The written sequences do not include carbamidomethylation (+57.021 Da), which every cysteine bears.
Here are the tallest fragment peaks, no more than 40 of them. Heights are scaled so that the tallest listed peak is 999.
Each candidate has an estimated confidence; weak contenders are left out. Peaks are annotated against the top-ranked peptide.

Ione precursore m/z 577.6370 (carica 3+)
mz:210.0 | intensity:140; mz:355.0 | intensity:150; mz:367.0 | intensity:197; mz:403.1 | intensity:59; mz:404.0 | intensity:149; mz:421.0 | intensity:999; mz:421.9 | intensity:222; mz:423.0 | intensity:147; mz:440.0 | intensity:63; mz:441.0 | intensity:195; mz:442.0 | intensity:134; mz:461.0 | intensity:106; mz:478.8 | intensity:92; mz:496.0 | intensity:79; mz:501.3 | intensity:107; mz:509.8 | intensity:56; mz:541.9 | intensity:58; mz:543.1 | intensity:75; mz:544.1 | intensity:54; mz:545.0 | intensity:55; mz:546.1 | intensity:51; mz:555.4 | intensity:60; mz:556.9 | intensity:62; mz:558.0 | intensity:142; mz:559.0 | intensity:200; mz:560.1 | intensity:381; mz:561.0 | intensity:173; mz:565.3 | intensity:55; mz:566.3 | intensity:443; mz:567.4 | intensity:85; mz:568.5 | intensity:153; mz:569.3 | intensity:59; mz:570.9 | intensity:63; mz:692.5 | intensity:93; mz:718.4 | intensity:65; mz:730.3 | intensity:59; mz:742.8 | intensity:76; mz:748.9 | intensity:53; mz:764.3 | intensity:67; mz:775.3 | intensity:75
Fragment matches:
- y3, 403.1
- b9 2+, 478.8
- y9 2+, 501.3
- y13 2+, 692.5
- y6, 718.4
- b7, 730.3
- y14 2+, 748.9
- y7, 775.3
Best hit: AYLPVGELLGGEEIDR
ID confidence: 0.90
PTMs: none
Formula: C77H123N19O26
Share of listed intensity explained: 11%
Precursor neutral mass: 1729.889 Da
Residues whose order the peaks leave open: A1-Y2, P4-E7, G11-E13, I14-R16

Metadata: Only two runs are present: one labelled as a control and one labelled 'PDSSalt', probably a salt treatment or a different sample type. The protease here was trypsin. The experiment used CID for fragmentation. Fragment tolerance: 0.5 m/z.